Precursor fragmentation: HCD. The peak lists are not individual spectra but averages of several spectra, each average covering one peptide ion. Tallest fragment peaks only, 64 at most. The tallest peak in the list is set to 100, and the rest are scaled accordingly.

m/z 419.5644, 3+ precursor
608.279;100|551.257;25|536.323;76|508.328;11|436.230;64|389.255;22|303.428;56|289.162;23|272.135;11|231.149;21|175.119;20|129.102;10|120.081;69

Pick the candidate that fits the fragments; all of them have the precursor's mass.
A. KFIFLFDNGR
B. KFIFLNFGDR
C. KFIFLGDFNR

C

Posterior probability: 99%
Peaks accounted for:
120.08  immonium F
175.12  y_1
272.14  y_2-NH3
289.16  y_2
389.26  b_3
436.23  y_3
508.33  a_4
536.32  b_4
551.26  y_4
608.28  y_5